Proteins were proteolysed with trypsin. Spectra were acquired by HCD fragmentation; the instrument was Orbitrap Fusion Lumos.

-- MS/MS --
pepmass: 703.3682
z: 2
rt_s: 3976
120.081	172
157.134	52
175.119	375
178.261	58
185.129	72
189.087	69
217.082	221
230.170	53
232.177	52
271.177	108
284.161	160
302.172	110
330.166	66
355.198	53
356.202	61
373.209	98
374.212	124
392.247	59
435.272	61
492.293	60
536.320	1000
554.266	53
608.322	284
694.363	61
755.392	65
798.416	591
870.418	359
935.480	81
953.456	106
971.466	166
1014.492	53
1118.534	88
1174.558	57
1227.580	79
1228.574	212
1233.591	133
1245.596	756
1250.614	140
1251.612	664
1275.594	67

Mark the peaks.
- Imm-F, 120.081
- y1, 175.119
- int. TD-CO, 189.087
- int. TD, 217.082
- y2-NH3, 271.177
- b1, 392.247
- y3, 435.272
- y4, 536.320
- b3, 608.322
- prec-H2O^2, 694.363
- b4, 755.392
- y6, 798.416
- b5, 870.418
- b6-H2O, 953.456
- b6, 971.466
- y8, 1014.492
- b7, 1118.534

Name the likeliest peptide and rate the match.
[TMTpro]-STDFDTFLR (secure)

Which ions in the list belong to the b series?
b1, b3, b4, b5, b6 and b7.